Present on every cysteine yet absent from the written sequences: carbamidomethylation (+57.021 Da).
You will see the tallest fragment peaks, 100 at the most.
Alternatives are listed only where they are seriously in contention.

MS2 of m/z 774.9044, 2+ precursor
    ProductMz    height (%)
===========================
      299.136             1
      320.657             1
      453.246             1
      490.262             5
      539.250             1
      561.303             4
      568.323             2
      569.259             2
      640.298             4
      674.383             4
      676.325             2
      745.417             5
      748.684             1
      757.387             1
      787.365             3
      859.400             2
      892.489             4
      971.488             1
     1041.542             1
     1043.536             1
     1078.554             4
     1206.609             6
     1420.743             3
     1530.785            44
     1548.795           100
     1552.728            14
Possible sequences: {"QK(hib)QDAFALASQQK": "probable"}
Modifications: hydroxyisobutyrylation on K2
Formula: C67H109N19O23
Monoisotopic mass: 1547.7944 Da
Taxon: Mus musculus
Identified fragments: y4 at 490.26, y5 at 561.30, y6 at 674.38, y7 at 745.42, y8 at 892.49, y10 at 1078.55, y11 at 1206.61, y12 at 1420.74, b3-H2O at 453.25, b4-NH3 at 569.26, b5-NH3 at 640.30, b6-NH3 at 787.37, b8-NH3 at 971.49, b9-H2O at 1041.54, parent at 1548.80

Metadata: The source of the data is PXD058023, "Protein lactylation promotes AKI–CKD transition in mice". Organism of origin: Mus musculus. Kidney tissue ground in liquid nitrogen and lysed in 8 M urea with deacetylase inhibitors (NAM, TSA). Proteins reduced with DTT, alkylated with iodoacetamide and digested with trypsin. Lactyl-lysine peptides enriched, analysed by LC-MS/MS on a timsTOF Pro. Recorded for this sample: material: kidney. Digestion enzyme: trypsin. Tandem mass spectra were obtained on timsTOF Pro. The software merged each recognised isotope cluster into one peak at charge 1.